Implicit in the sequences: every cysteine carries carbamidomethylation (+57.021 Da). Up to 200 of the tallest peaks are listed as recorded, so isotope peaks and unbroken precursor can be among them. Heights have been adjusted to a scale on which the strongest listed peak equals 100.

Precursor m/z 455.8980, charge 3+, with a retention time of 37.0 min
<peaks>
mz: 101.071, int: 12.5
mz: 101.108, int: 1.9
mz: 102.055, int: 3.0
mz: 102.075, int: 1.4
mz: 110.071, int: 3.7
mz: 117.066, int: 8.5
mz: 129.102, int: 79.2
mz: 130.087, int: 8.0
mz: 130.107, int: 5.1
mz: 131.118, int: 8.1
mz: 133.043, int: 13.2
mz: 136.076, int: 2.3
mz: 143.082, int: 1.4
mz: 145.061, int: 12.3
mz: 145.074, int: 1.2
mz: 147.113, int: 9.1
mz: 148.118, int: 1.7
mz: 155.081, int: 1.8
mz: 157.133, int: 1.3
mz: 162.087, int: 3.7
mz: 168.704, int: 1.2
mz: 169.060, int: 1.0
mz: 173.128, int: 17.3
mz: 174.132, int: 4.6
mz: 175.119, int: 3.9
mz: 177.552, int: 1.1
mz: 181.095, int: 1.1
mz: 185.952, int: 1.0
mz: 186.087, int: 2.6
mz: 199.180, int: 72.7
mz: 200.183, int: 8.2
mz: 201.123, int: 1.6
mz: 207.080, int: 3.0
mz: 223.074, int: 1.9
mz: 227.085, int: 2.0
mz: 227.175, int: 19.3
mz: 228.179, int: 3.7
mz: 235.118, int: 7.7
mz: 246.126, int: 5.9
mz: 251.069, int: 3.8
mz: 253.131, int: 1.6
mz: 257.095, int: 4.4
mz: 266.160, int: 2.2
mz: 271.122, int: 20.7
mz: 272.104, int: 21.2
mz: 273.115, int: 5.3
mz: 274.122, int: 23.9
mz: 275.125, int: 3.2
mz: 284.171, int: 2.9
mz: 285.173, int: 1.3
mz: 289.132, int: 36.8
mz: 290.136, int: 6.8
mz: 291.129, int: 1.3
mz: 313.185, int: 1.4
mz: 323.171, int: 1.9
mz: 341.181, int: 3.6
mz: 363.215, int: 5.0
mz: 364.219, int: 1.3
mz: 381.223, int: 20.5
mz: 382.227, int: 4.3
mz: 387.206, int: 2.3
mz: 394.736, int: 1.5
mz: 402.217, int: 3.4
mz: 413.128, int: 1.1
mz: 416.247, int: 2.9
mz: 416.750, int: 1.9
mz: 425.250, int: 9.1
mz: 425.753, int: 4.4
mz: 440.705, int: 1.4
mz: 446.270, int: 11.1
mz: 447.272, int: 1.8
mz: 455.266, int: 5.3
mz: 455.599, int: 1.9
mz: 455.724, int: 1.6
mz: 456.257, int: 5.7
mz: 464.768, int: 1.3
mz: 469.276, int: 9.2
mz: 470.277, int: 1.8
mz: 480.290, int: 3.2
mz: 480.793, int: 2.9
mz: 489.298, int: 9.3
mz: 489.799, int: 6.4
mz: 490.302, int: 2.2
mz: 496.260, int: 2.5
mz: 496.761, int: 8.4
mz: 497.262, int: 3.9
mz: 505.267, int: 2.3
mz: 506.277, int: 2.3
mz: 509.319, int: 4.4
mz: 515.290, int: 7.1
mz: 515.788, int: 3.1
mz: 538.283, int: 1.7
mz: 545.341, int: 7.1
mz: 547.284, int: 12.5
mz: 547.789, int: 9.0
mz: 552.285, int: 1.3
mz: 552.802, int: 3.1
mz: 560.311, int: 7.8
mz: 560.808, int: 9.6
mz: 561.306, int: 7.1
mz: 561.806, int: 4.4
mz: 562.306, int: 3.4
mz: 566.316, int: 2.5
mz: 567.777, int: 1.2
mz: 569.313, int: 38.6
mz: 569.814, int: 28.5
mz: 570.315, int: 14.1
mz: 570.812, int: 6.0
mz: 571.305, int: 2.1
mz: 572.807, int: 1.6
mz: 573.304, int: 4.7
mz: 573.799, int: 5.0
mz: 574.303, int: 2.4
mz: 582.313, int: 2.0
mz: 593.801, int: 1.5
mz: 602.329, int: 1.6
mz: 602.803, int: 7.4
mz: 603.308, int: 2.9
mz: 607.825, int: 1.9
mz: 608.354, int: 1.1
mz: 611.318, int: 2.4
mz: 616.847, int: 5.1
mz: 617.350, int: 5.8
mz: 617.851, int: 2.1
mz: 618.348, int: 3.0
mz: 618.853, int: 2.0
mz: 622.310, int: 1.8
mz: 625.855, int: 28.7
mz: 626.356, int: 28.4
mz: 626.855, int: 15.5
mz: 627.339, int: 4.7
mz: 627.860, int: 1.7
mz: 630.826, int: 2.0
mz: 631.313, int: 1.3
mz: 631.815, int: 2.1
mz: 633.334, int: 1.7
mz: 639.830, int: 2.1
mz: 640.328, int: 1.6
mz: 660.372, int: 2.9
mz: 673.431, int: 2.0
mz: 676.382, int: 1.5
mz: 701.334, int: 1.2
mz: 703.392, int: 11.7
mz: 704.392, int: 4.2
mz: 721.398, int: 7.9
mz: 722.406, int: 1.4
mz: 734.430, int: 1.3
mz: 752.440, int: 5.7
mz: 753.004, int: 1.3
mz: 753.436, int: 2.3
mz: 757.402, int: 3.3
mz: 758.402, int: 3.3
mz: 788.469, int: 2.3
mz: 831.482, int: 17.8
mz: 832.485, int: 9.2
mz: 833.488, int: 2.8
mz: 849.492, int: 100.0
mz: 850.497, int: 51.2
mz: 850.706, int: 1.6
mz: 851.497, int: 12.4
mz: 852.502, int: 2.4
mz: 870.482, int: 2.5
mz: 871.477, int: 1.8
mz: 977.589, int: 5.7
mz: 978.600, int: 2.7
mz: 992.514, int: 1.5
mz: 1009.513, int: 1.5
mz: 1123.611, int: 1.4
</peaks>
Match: SGQTGM(+15.99)DKVGTLR
How sure: 0.90
Next best: none close
Mods: oxidation on M6; Chemical formula: C54H96N18O21S; Calculated monoisotopic mass: 1364.6718 Da; Error: +0.3 ppm; Matched intensity: 12%; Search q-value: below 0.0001; Residues whose order the peaks leave open: G5-M6, G10-L12
Peak identities: 101.071 (Imm-Q), 101.108 (Imm-K), 102.075 (Imm-Q M+1), 117.066 (a(2)), 145.061 (b(2)), 175.119 (y(1)), 273.115 (b(3)), 394.736 (y(7)++), 446.270 (y(4)), 447.272 (y(4) M+1), 496.761 (y(9)++), 497.262 (y(9)++ M+1), 515.290 (y(10)-CH4SO++), 515.788 (y(10)-CH4SO++ M+1), 538.283 (y(10)-H2O++), 545.341 (y(5)), 547.284 (y(10)++), 547.789 (y(10)++ M+1), 602.803 (y(11)-NH3++), 603.308 (y(11)-NH3++ M+1), 607.825 (y(12)-CH4SO++), 611.318 (y(11)++), 630.826 (y(12)-H2O++), 631.313 (y(12)-NH3++), 639.830 (y(12)++), 640.328 (y(12)++ M+1), 673.431 (y(6)), 788.469 (y(7)), 992.514 (y(9))

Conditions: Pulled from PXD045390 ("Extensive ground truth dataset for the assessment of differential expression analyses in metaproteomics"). The digestion used trypsin. Run on Orbitrap Exploris 480, fragmented with HCD.